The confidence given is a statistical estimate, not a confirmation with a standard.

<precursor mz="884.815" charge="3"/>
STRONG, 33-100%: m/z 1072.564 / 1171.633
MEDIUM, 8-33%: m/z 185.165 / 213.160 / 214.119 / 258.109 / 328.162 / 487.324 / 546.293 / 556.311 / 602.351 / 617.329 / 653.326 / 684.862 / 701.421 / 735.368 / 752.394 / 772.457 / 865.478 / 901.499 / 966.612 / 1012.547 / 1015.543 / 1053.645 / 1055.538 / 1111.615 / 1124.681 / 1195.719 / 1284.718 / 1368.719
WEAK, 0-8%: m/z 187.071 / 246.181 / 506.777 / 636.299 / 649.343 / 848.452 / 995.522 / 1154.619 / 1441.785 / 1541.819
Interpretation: VNNPDLVLFVGEALVGNEAVDQLVK, 0.99
PTMs: none | Backbone bonds with an ion: 17 of 24 | Protein: Signal recognition particle receptor subunit alpha homolog (SrpRalpha, Q9U5L1) | Location: 518-542 | Measured neutral mass: 2651.423 Da | Order not fixed by the main ion series: V1-N2, P4-L6, G11-A13, Q22-L23, V24-K25
Peak labels: 185.165: int. LV-CO; 187.071: int. GE; 213.160: int. LV; 214.119: b2; 246.181: y2; 258.109: int. GEA; 328.162: b3; 487.324: y4; 602.351: y5; 636.299: b6-NH3; 653.326: b6; 701.421: y6; 735.368: b7-NH3; 752.394: b7; 772.457: y7; 848.452: b8-NH3; 865.478: b8; 901.499: y8; 995.522: b9-NH3; 1012.547: b9; 1015.543: y9; 1055.538: y10-NH3; 1072.564: y10; 1111.615: b10; 1171.633: y11; 1284.718: y12; 1368.719: b13; 1541.819: y15

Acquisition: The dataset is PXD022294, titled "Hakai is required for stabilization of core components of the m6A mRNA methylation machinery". The material is from Drosophila melanogaster. Sample conditions: strain: S2R+; material: cells; silac mix: Hakai knockdown (heavy) vs lacZ control knockdown (light), forward. Peptides were generated by digestion with trypsin. Instrument and fragmentation method: Q Exactive Plus, HCD.